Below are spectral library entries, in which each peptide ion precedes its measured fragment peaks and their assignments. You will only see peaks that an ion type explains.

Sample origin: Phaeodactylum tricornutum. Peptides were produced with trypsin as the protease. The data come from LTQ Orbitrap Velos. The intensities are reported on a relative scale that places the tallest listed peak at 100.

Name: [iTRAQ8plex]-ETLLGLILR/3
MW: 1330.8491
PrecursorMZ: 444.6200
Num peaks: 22
175.119 5 y1
187.144 3 internal TL-28
215.140 1 internal TL
257.690 2 y4(2+)
271.176 1 y2-17
284.197 3 internal LLG
288.203 7 y2
342.742 8 y6(2+)
401.287 18 y3
434.253 13 b1
507.305 1 a2
514.371 13 y4
517.290 18 b2-18
535.301 38 b2
571.392 100 y5
620.390 4 a3
630.373 9 b3-18
648.385 61 b3
684.476 38 y6
761.469 3 b4
797.559 3 y7
818.491 8 b5
Confidence in the match: secure, 99%

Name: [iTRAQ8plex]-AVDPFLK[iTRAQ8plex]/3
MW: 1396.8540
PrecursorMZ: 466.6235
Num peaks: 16
215.102 4 internal VD
217.133 17 internal PF-28
245.128 9 internal PF
305.210 11 intact tag
348.253 4 a1
376.246 32 b1
404.765 5 y4(2+)
447.322 3 a2
451.315 80 y1
475.315 20 b2
564.398 51 y2
590.342 100 b3
687.394 16 b4
711.468 11 y3
806.463 8 a5
834.462 27 b5
Confidence in the match: secure, 99%

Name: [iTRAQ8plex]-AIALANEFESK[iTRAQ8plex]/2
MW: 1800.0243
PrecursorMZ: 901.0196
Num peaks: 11
305.209 34 intact tag
348.251 12 a1
376.246 100 b1
451.315 22 y1
461.336 11 a2
489.330 51 b2
538.346 18 y2
560.367 45 b3
673.453 30 b4
744.487 9 b5
987.579 10 b7
Confidence in the match: secure, 99%

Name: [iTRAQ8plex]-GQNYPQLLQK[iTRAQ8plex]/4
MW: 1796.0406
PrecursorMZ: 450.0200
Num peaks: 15
101.071 15 Q immonium
136.076 100 Y immonium
226.118 38 internal PQ
305.210 25 intact tag
339.202 25 internal PQL
362.229 27 b1
490.289 29 b2
515.831 83 y6(2+)
562.345 29 y2-17
579.375 51 y2
604.331 65 b3
692.455 17 y3
767.394 31 b4
805.541 14 y4
992.499 15 b6
Confidence in the match: secure, 99%